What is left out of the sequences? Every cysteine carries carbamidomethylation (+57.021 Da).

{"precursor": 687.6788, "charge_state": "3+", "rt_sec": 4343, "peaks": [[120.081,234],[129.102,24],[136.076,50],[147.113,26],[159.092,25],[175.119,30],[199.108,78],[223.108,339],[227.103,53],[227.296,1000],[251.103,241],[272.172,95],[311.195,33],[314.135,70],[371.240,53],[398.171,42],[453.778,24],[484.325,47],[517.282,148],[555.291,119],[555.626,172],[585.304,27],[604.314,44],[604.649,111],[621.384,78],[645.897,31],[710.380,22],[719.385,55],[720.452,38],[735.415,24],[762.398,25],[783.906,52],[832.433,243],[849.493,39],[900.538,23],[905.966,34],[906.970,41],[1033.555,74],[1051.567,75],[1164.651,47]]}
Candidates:
1. SYFPESWLW(ox)EVHLVPR | 90%
Modifications: oxidation on W9 | Formula: C100H137N23O25 | Calculated mass: 2060.0156 Da | Precursor mass error: -0.5 ppm | Bonds covered: 13 of 15 | Taxon: Homo sapiens | Precursor neutral mass: 2060.015 Da | Order taken from the database: S1-Y2, S6-W7
Assignments: y1 +R (175.12), y2 +P (272.17), y3 +V (371.24), y4 +L (484.33), y5 +H (621.38), y5 2+ (311.20), y6 +V (720.45), y7 +E (849.49), y8 +W(ox) (1051.57), y9 +L (1164.65), y11 2+ +SW (719.39), y12 2+ +E (783.91), y13 2+ +P (832.43), y13 3+ (555.29), y14 2+ +F (905.97), y14 3+ (604.31), b2 +SY (251.10), b3 +F (398.17), y8-H2O (1033.56), y8-H2O 2+ (517.28), y11-H2O 2+ (710.38), a2 (223.11), internal PE-CO (199.11), internal PE (227.10), internal PES (314.14), Imm-F (120.08), Imm-Y (136.08), Imm-W (159.09), y13 3+ iso1 (555.63)

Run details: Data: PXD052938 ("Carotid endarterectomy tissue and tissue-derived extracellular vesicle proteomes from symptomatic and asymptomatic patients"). Biological source: Homo sapiens. Digestion protease: trypsin. Spectra were acquired by HCD fragmentation; the instrument was Orbitrap Exploris 480.